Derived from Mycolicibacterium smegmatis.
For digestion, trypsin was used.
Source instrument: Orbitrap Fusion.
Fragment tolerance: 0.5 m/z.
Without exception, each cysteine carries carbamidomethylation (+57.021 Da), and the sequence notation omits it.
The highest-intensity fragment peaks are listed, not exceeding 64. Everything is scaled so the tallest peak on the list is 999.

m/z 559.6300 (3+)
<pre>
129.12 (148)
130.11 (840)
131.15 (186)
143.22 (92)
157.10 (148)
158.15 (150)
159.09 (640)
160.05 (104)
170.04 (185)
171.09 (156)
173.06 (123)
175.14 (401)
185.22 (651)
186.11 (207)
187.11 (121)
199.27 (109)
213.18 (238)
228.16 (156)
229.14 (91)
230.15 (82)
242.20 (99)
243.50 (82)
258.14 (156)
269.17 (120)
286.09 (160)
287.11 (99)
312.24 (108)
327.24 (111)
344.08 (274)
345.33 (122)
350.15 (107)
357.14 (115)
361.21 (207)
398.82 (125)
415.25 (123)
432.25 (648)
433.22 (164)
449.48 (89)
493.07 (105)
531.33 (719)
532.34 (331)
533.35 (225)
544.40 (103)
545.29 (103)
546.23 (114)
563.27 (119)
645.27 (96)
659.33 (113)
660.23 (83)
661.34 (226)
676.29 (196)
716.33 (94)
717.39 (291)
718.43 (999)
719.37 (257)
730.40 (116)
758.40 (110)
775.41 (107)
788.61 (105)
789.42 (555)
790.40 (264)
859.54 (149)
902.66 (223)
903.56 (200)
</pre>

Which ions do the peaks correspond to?
175.14 [y_1], 361.21 [y_2], 432.25 [y_3], 533.35 [y_4], 661.34 [y_6], 718.43 [y_7], 789.42 [y_8], 228.16 [b_2], 676.29 [b_6], 775.41 [b_7], 157.10 [y_1-H2O], 158.15 [y_1-NH3], 415.25 [y_3-NH3], 758.40 [b_7-NH3], 659.33 [b_6-NH3 or b_14(2+)], 159.09 [imm W], 433.22 [y_3+i], 719.37 [y_7+i], 790.40 [y_8+i]

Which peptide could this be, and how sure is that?
LNYDAVVLAGGATAWR (very high, 99%)

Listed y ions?
y1, y2, y3, y4, y6, y7 and y8.

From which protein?
Glutamate synthase, small subunit (MSMEG_6458, A0R683), residues 228 to 243.

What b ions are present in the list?
b2, b6 and b7.